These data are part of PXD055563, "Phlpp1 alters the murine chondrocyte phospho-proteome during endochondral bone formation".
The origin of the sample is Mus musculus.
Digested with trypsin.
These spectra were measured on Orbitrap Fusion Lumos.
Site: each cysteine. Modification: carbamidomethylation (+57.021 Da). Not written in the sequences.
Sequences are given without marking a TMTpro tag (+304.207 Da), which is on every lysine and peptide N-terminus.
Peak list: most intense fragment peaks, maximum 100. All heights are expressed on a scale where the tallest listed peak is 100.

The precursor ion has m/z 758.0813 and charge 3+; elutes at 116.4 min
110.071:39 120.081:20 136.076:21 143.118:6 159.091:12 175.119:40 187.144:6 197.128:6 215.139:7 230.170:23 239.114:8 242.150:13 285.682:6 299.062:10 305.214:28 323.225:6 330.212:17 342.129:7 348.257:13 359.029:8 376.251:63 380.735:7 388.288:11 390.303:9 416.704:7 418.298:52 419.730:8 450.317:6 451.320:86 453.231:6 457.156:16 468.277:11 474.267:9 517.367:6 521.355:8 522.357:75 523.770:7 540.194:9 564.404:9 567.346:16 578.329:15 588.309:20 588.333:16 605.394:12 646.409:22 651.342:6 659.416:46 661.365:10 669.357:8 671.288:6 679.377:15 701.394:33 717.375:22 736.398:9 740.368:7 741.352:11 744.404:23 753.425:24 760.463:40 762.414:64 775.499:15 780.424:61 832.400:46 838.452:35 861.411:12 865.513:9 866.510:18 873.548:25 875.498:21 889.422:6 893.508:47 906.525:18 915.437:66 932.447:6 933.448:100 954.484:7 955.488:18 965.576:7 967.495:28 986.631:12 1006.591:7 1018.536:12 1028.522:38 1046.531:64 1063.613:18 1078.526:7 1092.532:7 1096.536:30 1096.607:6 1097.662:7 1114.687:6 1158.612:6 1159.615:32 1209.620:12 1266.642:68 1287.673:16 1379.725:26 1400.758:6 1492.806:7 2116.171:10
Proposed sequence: ICTTLIGLEEHLNALDR [secure]
Modified residues: only the fixed ones
Calculated mass: 2271.2218 Da
Mass error: +0.1 ppm
Bond coverage: 14 of 16
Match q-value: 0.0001
Species: Mus musculus
Observed mass: 2271.222 Da
Marked peaks:
mz,ion
175.119,y1
474.267,y4
588.309,y5
701.394,y6
838.452,y7
419.730,y7^2+
967.495,y8
1096.536,y9
1209.620,y10
1266.642,y11
1379.725,y12
1492.806,y13
418.298,b1
578.329,b2
679.377,b3
780.424,b4
893.508,b5
1006.591,b6
1063.613,b7
1078.526,y9-18
661.365,b3-18
762.414,b4-18
875.498,b5-18
390.303,a1
865.513,a5
110.071,imm H
305.214,cleaved tag
Likely also present: APDEDTLIQLLTHAK [z=3] - y1 451.320, y2 522.357, b3 588.333, y3 659.416, b4 717.375, y4 760.463, b5 832.400, y5 873.548, b6 933.448, y6 986.631, b7 1046.531, y7 1114.687, b8 1159.615, b9 1287.673, b10 1400.758